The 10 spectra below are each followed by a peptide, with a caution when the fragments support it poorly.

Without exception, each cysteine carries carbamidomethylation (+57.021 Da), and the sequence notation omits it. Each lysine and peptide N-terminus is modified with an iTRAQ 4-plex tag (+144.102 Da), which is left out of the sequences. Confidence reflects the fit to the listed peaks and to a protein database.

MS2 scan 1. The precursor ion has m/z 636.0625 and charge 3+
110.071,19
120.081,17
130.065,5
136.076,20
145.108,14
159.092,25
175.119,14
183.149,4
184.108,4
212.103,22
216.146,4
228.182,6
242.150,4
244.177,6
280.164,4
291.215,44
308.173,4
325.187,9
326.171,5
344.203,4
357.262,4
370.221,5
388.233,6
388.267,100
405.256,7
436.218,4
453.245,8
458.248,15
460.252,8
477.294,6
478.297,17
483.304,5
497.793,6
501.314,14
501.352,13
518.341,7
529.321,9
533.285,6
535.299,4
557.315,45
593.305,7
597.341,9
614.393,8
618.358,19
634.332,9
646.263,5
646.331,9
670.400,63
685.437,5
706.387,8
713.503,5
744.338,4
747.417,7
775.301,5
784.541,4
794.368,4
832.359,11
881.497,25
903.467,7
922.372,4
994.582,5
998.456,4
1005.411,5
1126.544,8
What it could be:
1) AQGGVLPNIQAVLLPK [99%]
Fragment matches: y2 388.27, b6 670.40, b5 557.32, y1 291.22, b8 881.50, internal PN 212.10, b4 458.25, cleaved tag 145.11, y3 501.35, internal LPN 325.19, a5 529.32, internal PNIQ 453.25, b9 994.58, y5 713.50, internal IQ 242.15, b2 344.20, b1 216.15, y6 784.54, internal PN-CO 184.11

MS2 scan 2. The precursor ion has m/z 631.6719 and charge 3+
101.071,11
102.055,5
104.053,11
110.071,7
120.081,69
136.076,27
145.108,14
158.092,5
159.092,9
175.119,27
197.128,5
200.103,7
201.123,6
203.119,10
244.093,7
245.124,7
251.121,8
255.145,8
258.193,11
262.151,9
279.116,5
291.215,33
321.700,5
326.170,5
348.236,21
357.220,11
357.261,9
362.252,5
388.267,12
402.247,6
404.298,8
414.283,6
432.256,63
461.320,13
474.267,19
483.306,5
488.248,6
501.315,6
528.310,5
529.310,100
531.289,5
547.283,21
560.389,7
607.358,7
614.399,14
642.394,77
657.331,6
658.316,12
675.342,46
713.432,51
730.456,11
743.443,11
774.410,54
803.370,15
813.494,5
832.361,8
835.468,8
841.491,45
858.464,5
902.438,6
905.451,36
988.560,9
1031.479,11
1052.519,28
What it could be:
1) IVGDLAQFMVQN[Deamidated]GLSR [99%]
Fragment matches: b4 529.31, b5 642.39, F immonium 120.08, y4 432.26, y7 774.41, b6 713.43, y6 675.34, b7 841.49, y8 905.45, y9 1052.52, y1 175.12, y5 547.28, cleaved tag 145.11, a5 614.40, y6-NH3 658.32, b1 258.19, y3-H2O 357.22, M immonium 104.05, Q immonium 101.07, y2 262.15, b2 357.26, b8 988.56, internal FM-CO 251.12, y2-NH3 245.12, internal AQ 200.10, internal QN[Deamidated] 244.09, y6-H2O 657.33, internal LS 201.12, a4 501.32, b3 414.28, y1-NH3 158.09, a7 813.49, internal FM 279.12

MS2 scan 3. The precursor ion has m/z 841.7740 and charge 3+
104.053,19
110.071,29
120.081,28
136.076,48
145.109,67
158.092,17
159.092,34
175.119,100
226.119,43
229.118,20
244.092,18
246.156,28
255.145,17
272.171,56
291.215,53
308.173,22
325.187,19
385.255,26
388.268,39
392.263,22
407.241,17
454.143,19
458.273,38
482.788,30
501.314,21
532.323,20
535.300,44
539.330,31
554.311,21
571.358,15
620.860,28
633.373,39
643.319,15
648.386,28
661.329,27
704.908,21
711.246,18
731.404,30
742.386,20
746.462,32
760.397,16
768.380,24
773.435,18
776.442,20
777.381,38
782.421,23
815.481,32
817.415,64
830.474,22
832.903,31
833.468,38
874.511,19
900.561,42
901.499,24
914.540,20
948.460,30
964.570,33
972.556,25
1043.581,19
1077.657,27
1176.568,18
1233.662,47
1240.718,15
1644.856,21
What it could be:
1) TPGSSSVGMLDLGGGSTQITFLPR selected as M+1 [99%]
Fragment matches: y1 175.12, cleaved tag 145.11, b8 817.42, y2 272.17, y12 1233.66, y5 633.37, y6 746.46, b9 948.46, b1 246.16, F immonium 120.08, b6 661.33, y3 385.26, b7-H2O 742.39, y4 532.32, M immonium 104.05, y7 874.51, b11 1176.57, y2-NH3 255.15, y1-NH3 158.09, b7 760.40, b6-H2O 643.32

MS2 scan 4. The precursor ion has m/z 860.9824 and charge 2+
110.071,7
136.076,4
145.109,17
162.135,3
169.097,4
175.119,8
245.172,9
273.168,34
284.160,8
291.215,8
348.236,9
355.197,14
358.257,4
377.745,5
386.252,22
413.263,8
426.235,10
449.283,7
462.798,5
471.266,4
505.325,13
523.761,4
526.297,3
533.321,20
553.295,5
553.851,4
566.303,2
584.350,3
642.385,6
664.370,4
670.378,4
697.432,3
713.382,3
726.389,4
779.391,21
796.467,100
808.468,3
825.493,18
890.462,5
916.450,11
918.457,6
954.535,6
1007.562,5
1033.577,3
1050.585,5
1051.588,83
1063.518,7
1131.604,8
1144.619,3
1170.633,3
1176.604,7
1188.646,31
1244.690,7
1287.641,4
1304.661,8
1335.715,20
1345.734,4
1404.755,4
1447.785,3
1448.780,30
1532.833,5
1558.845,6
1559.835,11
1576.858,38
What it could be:
1) QLFHPEQLITGK with a sodium ion in place of a proton (+21.982 Da); the site is not settled [90%]
Fragment matches: y8 1051.59, b1 273.17, y9 1188.65, b2 386.25, b3 533.32, y10 1335.72, cleaved tag 145.11, a3 505.33, y2 348.24, a1 245.17, y1 291.22, H immonium 110.07, y3 449.28, b6 918.46, a4 642.39, y7 954.54, a6 890.46, b7^2 523.76, a2 358.26, b4 670.38, y9-H2O 1170.63, y8-H2O 1033.58, y8^2 526.30

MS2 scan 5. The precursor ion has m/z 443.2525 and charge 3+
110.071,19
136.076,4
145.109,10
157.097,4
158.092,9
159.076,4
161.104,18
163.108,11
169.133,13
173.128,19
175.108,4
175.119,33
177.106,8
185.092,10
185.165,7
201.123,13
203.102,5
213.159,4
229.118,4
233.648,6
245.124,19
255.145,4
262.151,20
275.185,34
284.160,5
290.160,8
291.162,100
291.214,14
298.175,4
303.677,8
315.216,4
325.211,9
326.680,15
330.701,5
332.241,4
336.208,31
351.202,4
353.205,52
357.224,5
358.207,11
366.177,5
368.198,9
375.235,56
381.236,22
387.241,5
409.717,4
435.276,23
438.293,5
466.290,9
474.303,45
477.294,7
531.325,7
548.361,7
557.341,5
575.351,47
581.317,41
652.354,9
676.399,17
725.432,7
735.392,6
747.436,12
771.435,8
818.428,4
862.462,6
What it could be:
1) AHLDATTVLSR [99%]
Fragment matches: b4^2 291.16, y3 375.24, b2 353.21, y5 575.35, y4 474.30, b4 581.32, y1 175.12, y2 262.15, H immonium 110.07, y2-NH3 245.12, internal TV-CO 173.13, y6 676.40, b5^2 326.68, internal TV 201.12, y7 747.44, y3-NH3 358.21, internal TT-H2O 185.09, cleaved tag 145.11, b3 466.29, a2 325.21, b5 652.35, b6-H2O^2 368.20, y1-NH3 158.09, b2^2 177.11, internal VL-CO 185.17, b6-H2O 735.39, y8 862.46, b3^2 233.65, y3-H2O 357.22, a3 438.29, y5-H2O 557.34, internal TT 203.10, internal HLD 366.18, internal TT-CO 175.11, internal LD 229.12, internal VL 213.16

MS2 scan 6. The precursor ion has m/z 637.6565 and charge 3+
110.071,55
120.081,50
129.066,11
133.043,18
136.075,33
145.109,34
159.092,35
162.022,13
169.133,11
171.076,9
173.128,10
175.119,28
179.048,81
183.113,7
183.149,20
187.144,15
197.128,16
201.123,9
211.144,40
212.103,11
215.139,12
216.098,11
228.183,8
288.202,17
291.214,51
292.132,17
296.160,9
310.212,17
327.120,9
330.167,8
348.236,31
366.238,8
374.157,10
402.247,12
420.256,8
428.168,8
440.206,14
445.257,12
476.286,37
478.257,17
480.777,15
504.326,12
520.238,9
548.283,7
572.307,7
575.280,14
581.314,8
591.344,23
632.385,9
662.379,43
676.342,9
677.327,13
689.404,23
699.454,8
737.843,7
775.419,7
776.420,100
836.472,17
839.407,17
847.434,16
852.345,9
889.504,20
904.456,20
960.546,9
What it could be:
1) WFLANLASGGAAGATSLC [90%]
Fragment matches: b5 776.42, y1 179.05, F immonium 120.08, b4 662.38, W immonium 159.09, cleaved tag 145.11, b3 591.34, b6 889.50, C(cam) immonium 133.04, y2 292.13, b2 478.26, internal ASG 216.10, b7 960.55

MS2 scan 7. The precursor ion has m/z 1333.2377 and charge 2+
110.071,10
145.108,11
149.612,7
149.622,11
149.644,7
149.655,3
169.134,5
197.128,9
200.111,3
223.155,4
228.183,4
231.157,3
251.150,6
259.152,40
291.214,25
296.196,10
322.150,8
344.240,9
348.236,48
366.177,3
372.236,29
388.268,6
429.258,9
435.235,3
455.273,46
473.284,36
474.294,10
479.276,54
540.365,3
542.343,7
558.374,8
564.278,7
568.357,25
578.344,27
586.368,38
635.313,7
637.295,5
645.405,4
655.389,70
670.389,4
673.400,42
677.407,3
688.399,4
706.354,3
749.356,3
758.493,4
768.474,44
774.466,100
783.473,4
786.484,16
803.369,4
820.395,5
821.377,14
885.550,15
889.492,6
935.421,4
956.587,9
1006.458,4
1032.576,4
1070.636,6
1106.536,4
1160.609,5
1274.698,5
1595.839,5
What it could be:
1) NITLSLVANPSHLEAADPVVMGK selected as M+1 [99%]
Fragment matches: y6 774.47, b5-H2O 655.39, y3 479.28, y2 348.24, b3-H2O 455.27, b6-H2O 768.47, b5 673.40, b1 259.15, b4 586.37, b3 473.28, b2 372.24, y4 578.34, y1 291.21, b4-H2O 568.36, b6 786.48, b7 885.55, cleaved tag 145.11, H immonium 110.07, internal PVV 296.20, b8 956.59, internal PV 197.13, a2 344.24, internal PSH 322.15, a4 558.37, internal PSHLE 564.28, internal PSHLEA 635.31, b9 1070.64, internal HL 251.15, y7 889.49, y10 1160.61, internal PV-CO 169.13, a6 758.49, internal HL-CO 223.16, a5 645.41, a1 231.16, y5 677.41, internal PSHL 435.24

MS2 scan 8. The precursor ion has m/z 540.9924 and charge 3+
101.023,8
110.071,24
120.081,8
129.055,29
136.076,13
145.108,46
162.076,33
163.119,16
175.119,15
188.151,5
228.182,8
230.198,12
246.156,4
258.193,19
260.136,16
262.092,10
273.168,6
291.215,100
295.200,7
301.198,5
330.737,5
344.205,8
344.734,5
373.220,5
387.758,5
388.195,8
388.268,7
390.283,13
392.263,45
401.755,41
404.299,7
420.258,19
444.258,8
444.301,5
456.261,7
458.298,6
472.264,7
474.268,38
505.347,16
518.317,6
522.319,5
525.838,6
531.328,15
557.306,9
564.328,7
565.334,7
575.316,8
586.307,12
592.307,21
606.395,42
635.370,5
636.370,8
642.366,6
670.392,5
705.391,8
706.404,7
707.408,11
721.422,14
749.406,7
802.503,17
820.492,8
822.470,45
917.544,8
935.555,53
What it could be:
1) KATVNLLGDEK selected as M+1 [99%]
Fragment matches: y1 291.22, cleaved tag 145.11, b5^2 401.76, y4 592.31, y2 420.26, b5 802.50, y5 705.39, b3^2 295.20, b6^2 458.30, b4^2 344.73

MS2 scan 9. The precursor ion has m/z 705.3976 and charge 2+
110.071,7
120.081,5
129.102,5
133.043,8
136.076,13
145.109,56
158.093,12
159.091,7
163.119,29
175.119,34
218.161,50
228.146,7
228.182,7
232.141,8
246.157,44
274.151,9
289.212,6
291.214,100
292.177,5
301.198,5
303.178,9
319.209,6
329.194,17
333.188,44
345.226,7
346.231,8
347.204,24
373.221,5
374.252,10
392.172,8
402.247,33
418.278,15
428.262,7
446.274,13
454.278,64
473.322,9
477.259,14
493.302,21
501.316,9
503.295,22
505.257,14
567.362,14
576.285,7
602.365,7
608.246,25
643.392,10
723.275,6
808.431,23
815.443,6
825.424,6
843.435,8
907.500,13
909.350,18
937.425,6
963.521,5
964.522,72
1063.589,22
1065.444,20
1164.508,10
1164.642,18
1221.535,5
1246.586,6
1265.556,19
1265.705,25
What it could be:
1) TTVGVD[Dehydrated]GSLYK [50%]
2) TTVGVDGS[Dehydrated]LYK [40%]
The site of the modification is ambiguous.
Fragment matches for the leading candidate: y1 291.21, y8 964.52, y2 454.28, cleaved tag 145.11, a1 218.16, b1 246.16, b2 347.20, y6 808.43, y9 1063.59, b4 503.30, y10 1164.64, b2-H2O 329.19, a3 418.28, y3 567.36, y7 907.50, Y immonium 136.08, b3 446.27, b8 843.44, b5 602.37, b3-H2O 428.26, a2 319.21, b8-H2O 825.42, a8 815.44

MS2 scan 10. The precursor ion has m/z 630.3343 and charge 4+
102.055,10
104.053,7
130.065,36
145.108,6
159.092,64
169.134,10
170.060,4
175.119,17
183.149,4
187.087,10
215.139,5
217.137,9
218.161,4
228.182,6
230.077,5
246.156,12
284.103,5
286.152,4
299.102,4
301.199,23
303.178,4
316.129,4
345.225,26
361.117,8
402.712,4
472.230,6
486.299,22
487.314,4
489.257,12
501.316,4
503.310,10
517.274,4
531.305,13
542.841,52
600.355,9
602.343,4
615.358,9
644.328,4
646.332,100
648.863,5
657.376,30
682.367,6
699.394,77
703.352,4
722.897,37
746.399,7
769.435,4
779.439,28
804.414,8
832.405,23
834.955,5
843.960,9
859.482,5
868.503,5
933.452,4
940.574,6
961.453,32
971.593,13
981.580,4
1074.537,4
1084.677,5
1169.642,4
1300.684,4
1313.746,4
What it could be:
1) TVWDWELMNDIKPIWQR [99%]
Fragment matches: b4 646.33, y5 699.39, W immonium 159.09, y7^2 542.84, y10^2 722.90, b6 961.45, y9^2 657.38, y11^2 779.44, b2 345.23, b5 832.41, y6^2 486.30, y1 175.12, y6 971.59, b3 531.31, b1 246.16, y3 489.26, a3 503.31, E immonium 102.06, internal NDIK 615.36, y8^2 600.36, y12^2 843.96, a5 804.41, internal MND 361.12, M immonium 104.05, cleaved tag 145.11, y5-NH3 682.37, y3-NH3 472.23, y7 1084.68, y12-H2O^2 834.96, internal ND 230.08, y9-NH3^2 648.86, internal DIK 501.32, b7 1074.54, y2 303.18, a1 218.16, y2-NH3 286.15, y4 602.34, y9 1313.75, internal WE 316.13

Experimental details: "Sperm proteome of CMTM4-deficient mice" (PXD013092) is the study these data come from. The sample comes from Mus musculus. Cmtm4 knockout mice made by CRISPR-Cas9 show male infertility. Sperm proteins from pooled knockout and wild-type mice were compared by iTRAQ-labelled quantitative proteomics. Recorded for this sample: material: sperm; itraq mix: Cmtm4 knockout and wild type. The peptides come from proteins digested with trypsin. MS instrument: Q Exactive.